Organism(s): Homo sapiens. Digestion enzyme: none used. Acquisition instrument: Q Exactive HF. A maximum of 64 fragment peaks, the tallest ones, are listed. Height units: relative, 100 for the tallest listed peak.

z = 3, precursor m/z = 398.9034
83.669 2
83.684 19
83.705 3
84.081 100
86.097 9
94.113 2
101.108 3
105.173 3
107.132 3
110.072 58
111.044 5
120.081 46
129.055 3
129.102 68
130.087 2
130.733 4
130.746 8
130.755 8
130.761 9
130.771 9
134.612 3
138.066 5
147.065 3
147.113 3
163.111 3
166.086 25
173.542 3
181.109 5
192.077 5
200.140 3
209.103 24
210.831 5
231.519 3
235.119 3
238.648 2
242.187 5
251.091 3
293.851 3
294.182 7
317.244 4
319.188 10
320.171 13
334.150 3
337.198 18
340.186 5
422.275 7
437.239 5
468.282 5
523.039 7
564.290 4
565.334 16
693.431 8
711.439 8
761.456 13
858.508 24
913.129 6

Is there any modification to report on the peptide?
None to report.

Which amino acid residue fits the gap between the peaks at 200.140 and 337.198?
The gap comes to 137.058. The residue that fits is histidine (H), residue mass 137.059.

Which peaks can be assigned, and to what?
84.081 -> immonium K-NH3, 86.097 -> immonium L/I, 101.108 -> a_1+, 110.072 -> immonium H, 120.081 -> immonium F, 166.086 -> y_1+, 200.140 -> b_2+, 294.182 -> y_2+, 319.188 -> b_3-H2O+, 320.171 -> b_3-NH3+, 337.198 -> b_3+, 340.186 -> internal PEL, 422.275 -> y_3+, 437.239 -> internal PPEL, 468.282 -> internal PELK, 565.334 -> internal PPELK, 693.431 -> internal PPELKK, 761.456 -> y_6+, 858.508 -> y_7+

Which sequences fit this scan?
KAHPPELKKF
Conf.: almost certain, 99%

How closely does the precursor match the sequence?
The theoretical m/z is 398.9046, which gives an error of -3.1 ppm.

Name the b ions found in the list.
b2 and b3.

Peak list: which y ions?
y1, y2, y3, y6 and y7.

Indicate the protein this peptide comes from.
Putative small nuclear ribonucleoprotein G-like protein 15 (SNRPGP15, A8MWD9), residues 3 to 12 (shared; other genes: 1).